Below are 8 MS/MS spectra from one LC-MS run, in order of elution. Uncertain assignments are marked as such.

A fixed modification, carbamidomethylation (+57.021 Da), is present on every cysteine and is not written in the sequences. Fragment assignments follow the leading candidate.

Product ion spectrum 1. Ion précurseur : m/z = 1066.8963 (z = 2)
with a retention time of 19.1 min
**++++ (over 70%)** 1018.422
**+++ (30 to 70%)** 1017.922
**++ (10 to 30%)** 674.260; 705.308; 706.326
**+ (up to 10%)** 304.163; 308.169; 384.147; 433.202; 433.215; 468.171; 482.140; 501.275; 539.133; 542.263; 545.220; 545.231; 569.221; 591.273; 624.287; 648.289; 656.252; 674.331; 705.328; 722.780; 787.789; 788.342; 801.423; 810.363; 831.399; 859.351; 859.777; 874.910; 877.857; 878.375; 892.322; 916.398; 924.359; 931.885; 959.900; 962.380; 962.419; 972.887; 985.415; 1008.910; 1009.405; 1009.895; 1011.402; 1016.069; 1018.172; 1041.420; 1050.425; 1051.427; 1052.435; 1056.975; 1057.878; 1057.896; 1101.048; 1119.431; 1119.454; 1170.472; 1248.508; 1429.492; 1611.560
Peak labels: {"y2": 304.16, "y3": 433.20, "y5": 591.27, "y6": 648.29, "y7": 705.31, "y10": 1050.43, "y18^2+": 1009.41, "b5": 545.22, "b6": 674.26, "b8": 916.40, "y11-H3PO4": 1119.45, "y12-H3PO4": 1248.51, "y17-H3PO4^2+": 931.89, "b6-H2O": 656.25, "b9-H3PO4": 985.42, "b14-H3PO4^2+": 722.78, "b15-H2O": 1611.56, "parent-H3PO4^2+": 1017.92, "parent-H2O^2+": 1057.90, "parent-H3PO4^2+ iso1": 1018.42, "y10 iso1": 1051.43}
Proposed sequence: DGDEKELES[+79.9663]SEEGGSAEER, probability 90%; or DGDEKELESS[+79.9663]EEGGSAEER, probability 10%
Too few site-determining ions to place the modification firmly.

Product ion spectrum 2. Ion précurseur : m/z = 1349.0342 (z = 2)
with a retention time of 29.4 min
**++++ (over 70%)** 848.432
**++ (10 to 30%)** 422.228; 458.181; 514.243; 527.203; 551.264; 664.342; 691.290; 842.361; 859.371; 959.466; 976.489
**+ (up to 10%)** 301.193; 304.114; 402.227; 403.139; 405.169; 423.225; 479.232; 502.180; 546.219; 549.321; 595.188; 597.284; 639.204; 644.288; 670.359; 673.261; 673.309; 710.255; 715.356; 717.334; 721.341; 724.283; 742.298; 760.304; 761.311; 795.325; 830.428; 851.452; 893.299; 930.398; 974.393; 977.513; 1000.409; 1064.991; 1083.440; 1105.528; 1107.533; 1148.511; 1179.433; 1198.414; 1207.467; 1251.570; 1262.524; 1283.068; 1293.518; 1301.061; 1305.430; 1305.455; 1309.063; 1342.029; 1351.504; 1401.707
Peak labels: {"y4": 422.23, "y5": 551.26, "y6": 664.34, "y8": 848.43, "y9": 976.49, "y10": 1105.53, "y13": 1401.71, "b3": 304.11, "b7": 691.29, "y8-H2O": 830.43, "y9-NH3": 959.47, "y22-H3PO4^2+": 1148.51, "b5-H2O": 458.18, "b8-H3PO4": 760.30, "b9-H3PO4": 859.37, "b10-H3PO4": 974.39, "b12-H3PO4": 1198.41}
Proposed sequence: DTSATSQS[+79.9663]VN[+0.9840]GS[+79.9663]PQAEQPSLESTSK, probability 90%

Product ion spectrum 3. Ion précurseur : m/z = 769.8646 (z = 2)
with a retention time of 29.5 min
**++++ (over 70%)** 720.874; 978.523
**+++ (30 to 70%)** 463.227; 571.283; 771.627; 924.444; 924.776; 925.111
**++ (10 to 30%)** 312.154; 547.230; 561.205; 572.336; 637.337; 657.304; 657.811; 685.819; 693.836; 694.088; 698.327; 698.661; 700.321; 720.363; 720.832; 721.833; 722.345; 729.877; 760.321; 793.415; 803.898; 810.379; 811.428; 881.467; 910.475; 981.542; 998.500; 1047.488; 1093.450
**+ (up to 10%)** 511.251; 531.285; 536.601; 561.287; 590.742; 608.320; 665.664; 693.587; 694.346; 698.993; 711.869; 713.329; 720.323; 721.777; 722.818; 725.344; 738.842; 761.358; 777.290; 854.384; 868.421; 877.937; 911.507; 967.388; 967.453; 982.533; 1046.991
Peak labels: {"y6": 572.34, "y9": 881.47, "y10": 978.52, "y13^2+": 657.30, "y14^2+": 685.82, "b6": 561.21, "b10": 967.39, "y11-H3PO4^2+": 531.29, "y13-H3PO4^2+": 608.32, "b6-H3PO4": 463.23, "parent-H3PO4^2+": 720.87, "parent-NH3^2+": 761.36, "y13^2+ iso1": 657.81}
Proposed sequence: PAGPGT[+79.9663]PPPDSGPLAK, probability 90%

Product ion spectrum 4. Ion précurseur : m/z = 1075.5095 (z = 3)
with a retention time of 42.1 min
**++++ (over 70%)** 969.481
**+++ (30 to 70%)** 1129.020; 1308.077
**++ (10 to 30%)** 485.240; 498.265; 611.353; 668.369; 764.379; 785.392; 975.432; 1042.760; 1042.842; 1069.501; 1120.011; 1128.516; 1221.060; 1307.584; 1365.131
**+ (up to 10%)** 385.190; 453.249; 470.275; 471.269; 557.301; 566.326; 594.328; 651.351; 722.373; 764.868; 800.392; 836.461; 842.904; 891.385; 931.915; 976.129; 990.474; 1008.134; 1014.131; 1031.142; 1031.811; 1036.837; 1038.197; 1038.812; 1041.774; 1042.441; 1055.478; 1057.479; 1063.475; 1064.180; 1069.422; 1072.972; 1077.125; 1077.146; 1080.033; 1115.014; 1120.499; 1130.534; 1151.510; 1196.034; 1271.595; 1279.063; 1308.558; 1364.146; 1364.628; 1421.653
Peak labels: {"y4": 470.28, "y5": 557.30, "y7": 785.39, "y9": 969.48, "y9^2+": 485.24, "y15^2+": 764.38, "y17^2+": 891.39, "y19^2+": 975.43, "y23^2+": 1151.51, "y26^2+": 1279.06, "y27^2+": 1307.58, "y28^2+": 1364.15, "y31^3+": 1014.13, "b5": 498.27, "b6": 611.35, "b7": 668.37, "b9": 836.46, "b16^2+": 722.37, "b24^2+": 1128.52, "y4-NH3": 453.25, "b6-NH3": 594.33, "b7-NH3": 651.35, "b18-H3PO4^2+": 800.39, "b23-NH3^2+": 1063.48, "b24-NH3^2+": 1120.01, "parent-H3PO4^3+": 1042.84, "parent-H2O^3+": 1069.50, "b24^2+ iso1": 1129.02, "y27^2+ iso1": 1308.08}
Proposed sequence: IAAQNLGPASGHGTPASS[+79.9663]PSSSSLPSPMSPTPR, probability 60%; or IAAQNLGPASGHGTPAS[+79.9663]SPSSSSLPSPMSPTPR, probability 20%
Too few site-determining ions to place the modification firmly.

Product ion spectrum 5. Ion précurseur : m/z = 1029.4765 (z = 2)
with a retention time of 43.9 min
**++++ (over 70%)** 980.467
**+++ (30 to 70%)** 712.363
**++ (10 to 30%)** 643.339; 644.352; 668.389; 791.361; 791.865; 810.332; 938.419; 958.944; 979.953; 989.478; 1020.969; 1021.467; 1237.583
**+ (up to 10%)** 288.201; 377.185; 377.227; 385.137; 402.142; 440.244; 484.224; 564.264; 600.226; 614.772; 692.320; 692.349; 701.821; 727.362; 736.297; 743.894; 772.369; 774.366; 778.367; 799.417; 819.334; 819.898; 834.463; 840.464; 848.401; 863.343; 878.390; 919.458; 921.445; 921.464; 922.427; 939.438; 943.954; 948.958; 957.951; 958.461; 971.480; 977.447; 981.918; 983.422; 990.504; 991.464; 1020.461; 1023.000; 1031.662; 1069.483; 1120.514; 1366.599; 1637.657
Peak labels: {"y2": 288.20, "y5": 643.34, "y6": 810.33, "y7": 938.42, "y10": 1237.58, "y11": 1366.60, "y13^2+": 791.36, "y15^2+": 921.45, "b5": 564.26, "b6": 692.32, "b8": 878.39, "b9": 991.46, "b10": 1120.51, "y6-H3PO4": 712.36, "y7-H3PO4": 840.46, "b14-H3PO4^2+": 772.37, "parent-H3PO4^2+": 980.47, "parent-H2O^2+": 1020.46, "parent-NH3^2+": 1020.97, "y13^2+ iso1": 791.87, "parent-NH3^2+ iso1": 1021.47}
Proposed sequence: TDFLSQEGLEKS[+79.9663]PEEIR, probability 99%

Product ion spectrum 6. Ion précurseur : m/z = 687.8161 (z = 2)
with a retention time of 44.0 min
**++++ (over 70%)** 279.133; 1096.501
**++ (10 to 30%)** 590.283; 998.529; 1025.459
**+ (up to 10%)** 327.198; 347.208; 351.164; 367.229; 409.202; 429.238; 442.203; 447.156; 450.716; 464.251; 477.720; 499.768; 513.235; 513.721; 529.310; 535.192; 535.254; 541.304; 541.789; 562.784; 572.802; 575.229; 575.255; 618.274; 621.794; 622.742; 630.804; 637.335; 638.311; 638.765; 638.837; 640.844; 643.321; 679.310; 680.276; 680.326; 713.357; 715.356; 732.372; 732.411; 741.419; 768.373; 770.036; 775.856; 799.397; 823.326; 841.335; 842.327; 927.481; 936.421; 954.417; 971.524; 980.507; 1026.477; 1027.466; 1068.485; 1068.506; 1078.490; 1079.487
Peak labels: {"y2": 279.13, "b7": 841.34, "b8": 954.42, "b8^2+": 477.72, "b9": 1025.46, "b9^2+": 513.24, "b10": 1096.50, "b7-H2O": 823.33, "b8-H2O": 936.42, "b9-H3PO4": 927.48, "b9-H3PO4^2+": 464.25, "b10-H3PO4": 998.53, "b10-H2O": 1078.49, "b10-NH3": 1079.49, "b10-H3PO4^2+": 499.77, "a10": 1068.51, "parent-H3PO4^2+": 638.84, "parent-NH3^2+": 679.31}
Proposed sequence: RTSS[+79.9663]LDTLAAPY, probability 25%; or RTS[+79.9663]SLDTLAAPY, probability 20%; or RTSSLDT[+79.9663]LAAPY, probability 5%; or RT[+79.9663]SSLDTLAAPY, probability 5%
Too few site-determining ions to place the modification firmly.

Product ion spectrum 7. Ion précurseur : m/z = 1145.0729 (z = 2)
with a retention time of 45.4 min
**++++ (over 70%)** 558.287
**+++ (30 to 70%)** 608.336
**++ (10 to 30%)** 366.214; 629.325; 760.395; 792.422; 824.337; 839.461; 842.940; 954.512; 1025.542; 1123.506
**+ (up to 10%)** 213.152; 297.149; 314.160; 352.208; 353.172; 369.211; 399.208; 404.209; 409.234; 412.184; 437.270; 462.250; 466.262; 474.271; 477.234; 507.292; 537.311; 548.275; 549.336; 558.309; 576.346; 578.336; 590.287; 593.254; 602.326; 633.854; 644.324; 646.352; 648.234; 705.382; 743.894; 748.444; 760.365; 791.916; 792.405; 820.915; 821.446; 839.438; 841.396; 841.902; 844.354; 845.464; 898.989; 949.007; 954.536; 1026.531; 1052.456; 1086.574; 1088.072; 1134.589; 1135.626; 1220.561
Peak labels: {"y3": 404.21, "y5": 558.29, "y6": 629.33, "y8": 839.46, "b6": 507.29, "b7": 608.34, "b8": 705.38, "y8-H2O": 821.45, "y12-H3PO4^2+": 602.33, "y16-H3PO4^2+": 791.92, "y18-H3PO4^2+": 898.99, "LTPG internal": 369.21, "PGQE internal": 412.18, "PLTPG internal": 466.26, "y16-H3PO4^2+ iso1": 792.42}
Proposed sequence: GPAAPLTPGPQS[+79.9663]PPTPLAPGQEK via the M+1 peak, probability 70%; or GPAAPLTPGPQSPPT[+79.9663]PLAPGQEK via the M+1 peak, probability 15%; or GPAAPLTPGPQ[+0.9840]SPPT[+79.9663]PLAPGQEK, probability 5%

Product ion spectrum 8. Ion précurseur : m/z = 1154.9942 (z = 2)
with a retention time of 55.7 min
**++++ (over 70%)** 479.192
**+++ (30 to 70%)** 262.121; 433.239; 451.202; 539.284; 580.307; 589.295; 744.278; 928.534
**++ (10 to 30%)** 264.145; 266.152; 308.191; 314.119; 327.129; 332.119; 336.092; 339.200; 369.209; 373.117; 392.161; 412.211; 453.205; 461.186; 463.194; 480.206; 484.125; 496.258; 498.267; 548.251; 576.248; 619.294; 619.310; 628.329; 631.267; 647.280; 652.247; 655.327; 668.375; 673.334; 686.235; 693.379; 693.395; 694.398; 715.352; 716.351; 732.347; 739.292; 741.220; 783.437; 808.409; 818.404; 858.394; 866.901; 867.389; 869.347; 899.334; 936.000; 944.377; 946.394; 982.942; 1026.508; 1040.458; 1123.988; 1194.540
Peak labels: {"y4": 433.24, "y5": 580.31, "y6": 693.40, "y7": 808.41, "b4": 479.19, "b5": 576.25, "b6": 647.28, "y11-H3PO4": 1194.54, "y17-H3PO4^2+": 866.90, "b3-H2O": 314.12, "b4-H2O": 461.19, "a4": 451.20, "a5": 548.25, "PALG internal": 339.20, "PM[+15.9949]F internal": 392.16, "PALGEA internal": 539.28, "PM[+15.9949]FPAL internal": 673.33}
Proposed sequence: SPM[+15.9949]FPALGEAS[+79.9663]SDDDLFQSAK, probability 45%; or SPM[+15.9949]FPALGEASS[+79.9663]DDDLFQSAK, probability 40%
Too few site-determining ions to place the modification firmly.

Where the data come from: The analysed material came from Homo sapiens. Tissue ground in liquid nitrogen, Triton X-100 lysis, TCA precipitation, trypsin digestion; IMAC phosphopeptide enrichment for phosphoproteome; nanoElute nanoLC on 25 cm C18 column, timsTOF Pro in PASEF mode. enzyme=trypsin.